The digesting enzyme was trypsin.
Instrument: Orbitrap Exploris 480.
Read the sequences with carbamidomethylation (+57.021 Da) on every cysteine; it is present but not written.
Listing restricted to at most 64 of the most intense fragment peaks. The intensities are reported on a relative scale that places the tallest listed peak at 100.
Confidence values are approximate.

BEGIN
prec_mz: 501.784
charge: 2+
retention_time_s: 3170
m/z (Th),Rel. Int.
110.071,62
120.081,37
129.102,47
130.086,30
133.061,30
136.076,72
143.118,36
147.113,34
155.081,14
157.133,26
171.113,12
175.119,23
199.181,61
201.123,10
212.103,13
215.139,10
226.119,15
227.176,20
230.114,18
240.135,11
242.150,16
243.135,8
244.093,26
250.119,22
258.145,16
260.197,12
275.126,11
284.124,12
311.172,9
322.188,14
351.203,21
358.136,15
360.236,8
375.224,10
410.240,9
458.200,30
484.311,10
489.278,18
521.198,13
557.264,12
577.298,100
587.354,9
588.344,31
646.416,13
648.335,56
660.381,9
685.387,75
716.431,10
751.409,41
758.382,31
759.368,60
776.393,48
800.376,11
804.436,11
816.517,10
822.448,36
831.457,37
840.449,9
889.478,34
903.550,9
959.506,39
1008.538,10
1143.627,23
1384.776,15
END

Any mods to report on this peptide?
No, none.

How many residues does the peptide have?
9 amino acid residues.

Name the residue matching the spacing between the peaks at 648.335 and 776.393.
The gap equals 128.058 and corresponds to glutamine (Q), which has a residue mass of 128.059.

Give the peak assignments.
120.08 [Imm-F], 129.10 [y1-H2O], 130.09 [y1-NH3], 147.11 [y1], 199.18 [a2], 227.18 [b2], 284.12 [internal PEG], 351.20 [y3], 410.24 [internal LQAP], 577.30 [y5], 648.34 [y6], 758.38 [y7-H2O], 759.37 [y7-NH3], 776.39 [y7], 889.48 [y8]

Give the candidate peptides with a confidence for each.
* ILQAPEGFK	99%

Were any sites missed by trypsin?
Zero missed sites.

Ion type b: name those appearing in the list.
b2.

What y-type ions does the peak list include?
y1, y3, y5, y6, y7 and y8.

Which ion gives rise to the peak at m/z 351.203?
The m/z 351.203 peak is y3, meaning the last 3 residues (GFK), charge 1+.